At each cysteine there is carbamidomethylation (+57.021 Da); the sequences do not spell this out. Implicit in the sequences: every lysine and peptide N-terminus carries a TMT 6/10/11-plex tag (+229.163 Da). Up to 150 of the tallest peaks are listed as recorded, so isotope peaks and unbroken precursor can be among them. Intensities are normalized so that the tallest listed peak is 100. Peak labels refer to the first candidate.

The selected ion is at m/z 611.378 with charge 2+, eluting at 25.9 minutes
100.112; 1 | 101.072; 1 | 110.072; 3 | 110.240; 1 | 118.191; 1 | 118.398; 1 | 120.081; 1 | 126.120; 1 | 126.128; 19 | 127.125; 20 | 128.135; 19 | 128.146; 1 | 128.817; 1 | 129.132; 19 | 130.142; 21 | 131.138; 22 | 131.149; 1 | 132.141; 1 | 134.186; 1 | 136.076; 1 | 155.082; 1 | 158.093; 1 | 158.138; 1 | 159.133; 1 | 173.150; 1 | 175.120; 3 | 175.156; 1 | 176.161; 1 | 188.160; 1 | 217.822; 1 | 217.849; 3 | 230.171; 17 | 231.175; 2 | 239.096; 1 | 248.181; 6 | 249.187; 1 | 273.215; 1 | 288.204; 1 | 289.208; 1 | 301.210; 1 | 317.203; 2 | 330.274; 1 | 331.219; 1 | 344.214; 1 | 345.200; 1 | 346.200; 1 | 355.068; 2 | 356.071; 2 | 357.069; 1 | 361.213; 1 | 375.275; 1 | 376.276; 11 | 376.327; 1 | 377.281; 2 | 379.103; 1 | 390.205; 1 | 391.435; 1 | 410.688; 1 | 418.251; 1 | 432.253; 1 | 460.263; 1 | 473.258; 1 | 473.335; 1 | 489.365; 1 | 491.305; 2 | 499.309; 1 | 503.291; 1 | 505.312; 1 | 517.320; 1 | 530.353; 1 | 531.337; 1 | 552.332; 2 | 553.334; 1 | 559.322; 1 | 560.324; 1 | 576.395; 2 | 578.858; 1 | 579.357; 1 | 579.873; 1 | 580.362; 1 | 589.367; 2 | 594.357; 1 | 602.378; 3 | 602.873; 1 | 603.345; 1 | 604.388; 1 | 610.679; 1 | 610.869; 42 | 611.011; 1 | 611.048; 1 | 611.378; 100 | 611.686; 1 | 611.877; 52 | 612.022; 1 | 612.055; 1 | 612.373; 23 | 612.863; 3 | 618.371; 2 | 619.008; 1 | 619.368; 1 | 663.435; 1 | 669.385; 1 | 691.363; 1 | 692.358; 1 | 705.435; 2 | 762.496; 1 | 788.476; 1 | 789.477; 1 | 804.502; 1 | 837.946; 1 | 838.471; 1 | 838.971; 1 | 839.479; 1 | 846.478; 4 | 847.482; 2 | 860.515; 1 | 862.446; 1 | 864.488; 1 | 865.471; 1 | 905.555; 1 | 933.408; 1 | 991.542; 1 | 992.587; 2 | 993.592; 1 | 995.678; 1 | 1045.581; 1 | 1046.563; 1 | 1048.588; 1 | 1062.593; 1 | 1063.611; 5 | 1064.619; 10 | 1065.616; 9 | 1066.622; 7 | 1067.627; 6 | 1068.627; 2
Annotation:
126.120 → tag reporter
126.128 → tag reporter
127.125 → tag reporter
128.135 → tag reporter
129.132 → tag reporter
130.142 → tag reporter
131.138 → tag reporter
131.149 → tag reporter
132.141 → tag reporter isotope
230.171 → intact tag
231.175 → intact tag isotope
317.203 → b1+
344.214 → y4-H2O++
376.276 → y1+
377.281 → y1+ isotope
418.251 → b2+
491.305 → y2+
499.309 → b3-H2O+
517.320 → b3+
602.378 → precursor-H2O++
604.388 → y3+
611.378 → precursor++
611.877 → precursor++ isotope
612.373 → precursor++ 2nd isotope
618.371 → b4+
705.435 → y4+
804.502 → y5+
846.478 → b6+
847.482 → b6+ isotope
905.555 → y6+
Candidate: STVTIDK (confidence 99%)
Calculated monoisotopic mass: 1220.7382 Da | Intensity explained: 67% | Bonds covered: 6 of 6 | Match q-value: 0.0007 | Protein match: Family with sequence similarity 185, member A (Fam185a, A0A8I6A565) | Organism: Rattus norvegicus

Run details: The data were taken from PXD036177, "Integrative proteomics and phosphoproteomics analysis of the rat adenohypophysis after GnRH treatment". Sampled organism(s): Rattus norvegicus. Sample conditions: material: adenohypophysis; multiplexed conditions: negative control and GnRH (gonadorelin) treated. Enzyme used for proteolysis: trypsin. Mass spectrometer Q Exactive HF, fragmentation HCD.